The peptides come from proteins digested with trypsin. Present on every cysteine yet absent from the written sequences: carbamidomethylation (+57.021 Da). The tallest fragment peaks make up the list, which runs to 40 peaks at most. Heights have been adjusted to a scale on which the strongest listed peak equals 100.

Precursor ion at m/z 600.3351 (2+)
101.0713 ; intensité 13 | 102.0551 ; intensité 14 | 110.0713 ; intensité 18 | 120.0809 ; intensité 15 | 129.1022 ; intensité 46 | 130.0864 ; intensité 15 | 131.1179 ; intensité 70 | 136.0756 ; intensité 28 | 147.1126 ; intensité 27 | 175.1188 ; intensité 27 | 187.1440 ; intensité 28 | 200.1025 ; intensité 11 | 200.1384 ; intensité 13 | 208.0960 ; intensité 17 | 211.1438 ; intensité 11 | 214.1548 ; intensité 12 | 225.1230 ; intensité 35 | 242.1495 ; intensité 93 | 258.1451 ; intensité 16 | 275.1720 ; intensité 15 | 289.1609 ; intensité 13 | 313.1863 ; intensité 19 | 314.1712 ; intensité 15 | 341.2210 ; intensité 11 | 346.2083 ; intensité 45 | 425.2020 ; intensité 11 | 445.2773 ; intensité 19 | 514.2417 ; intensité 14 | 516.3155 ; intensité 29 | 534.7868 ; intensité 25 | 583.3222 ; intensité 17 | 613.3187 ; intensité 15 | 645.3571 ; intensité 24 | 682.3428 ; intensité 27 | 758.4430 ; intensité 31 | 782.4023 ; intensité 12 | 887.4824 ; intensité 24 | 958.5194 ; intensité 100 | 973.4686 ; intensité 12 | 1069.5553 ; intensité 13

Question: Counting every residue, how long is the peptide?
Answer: Length: 11 residues.

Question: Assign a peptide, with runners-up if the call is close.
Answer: LQAELEAVAQK 99%

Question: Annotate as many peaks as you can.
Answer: {"y9": 958.5194, "b2": 242.1495, "y1-H2O": 129.1022, "y3": 346.2083, "b2-NH3": 225.1230, "y7": 758.4430, "y5": 516.3155, "y1": 147.1126, "y10-H2O 2+": 534.7868, "y6": 645.3571, "y8": 887.4824, "y4": 445.2773, "b3": 313.1863, "y2-NH3": 258.1451, "AEL internal": 314.1712, "y2": 275.1720, "y1-NH3": 130.0864, "E immonium": 102.0551, "Q immonium": 101.0713, "y10-NH3": 1069.5553, "a2": 214.1548, "QA internal": 200.1025, "b4-NH3": 425.2020}

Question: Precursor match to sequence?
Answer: The computed m/z is 600.3352; the error is therefore -0.1 ppm.